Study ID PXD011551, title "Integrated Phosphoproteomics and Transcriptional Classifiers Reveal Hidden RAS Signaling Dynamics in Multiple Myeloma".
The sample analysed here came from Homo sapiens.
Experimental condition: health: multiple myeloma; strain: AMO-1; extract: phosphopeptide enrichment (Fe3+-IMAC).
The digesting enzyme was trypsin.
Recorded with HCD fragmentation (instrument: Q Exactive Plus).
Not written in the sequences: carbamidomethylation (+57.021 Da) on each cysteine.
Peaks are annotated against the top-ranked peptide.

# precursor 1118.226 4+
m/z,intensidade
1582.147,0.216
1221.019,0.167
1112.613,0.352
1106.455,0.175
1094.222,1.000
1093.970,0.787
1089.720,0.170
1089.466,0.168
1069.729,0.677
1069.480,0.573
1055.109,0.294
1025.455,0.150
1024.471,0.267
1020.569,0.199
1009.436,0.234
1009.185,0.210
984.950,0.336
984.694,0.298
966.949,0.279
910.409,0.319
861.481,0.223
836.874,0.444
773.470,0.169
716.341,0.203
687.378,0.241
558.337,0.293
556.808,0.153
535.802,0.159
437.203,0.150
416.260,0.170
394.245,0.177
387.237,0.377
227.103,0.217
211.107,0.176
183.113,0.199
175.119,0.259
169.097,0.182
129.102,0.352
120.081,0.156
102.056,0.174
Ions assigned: 102.056: Imm-E | 120.081: Imm-F | 175.119: y1 | 183.113: a2 | 211.107: b2 | 394.245: int. PPAK | 416.260: y3 | 437.203: b4 | 556.808: b11-H3PO4²⁺ | 558.337: y5 | 687.378: y6 | 716.341: y12²⁺ | 836.874: y15-H3PO4²⁺ | 861.481: b8 | 910.409: y16-H3PO4²⁺ | 966.949: y17-H3PO4²⁺ | 1024.471: y18-H3PO4²⁺ | 1106.455: b20²⁺ | 1112.613: b11-H3PO4
Suggested sequence: (pyro)-QVEPPAKKPAT(ph)PAEDDEDDDIDLFGS(ph)DNEEEDKEAAQLR - 90%
PTMs: cyclisation to pyroglutamate on the N-terminus, phosphorylation on T11 and phosphorylation on S26 | Monoisotopic mass: 4468.8633 Da | Matched intensity: 39% | Organism: Homo sapiens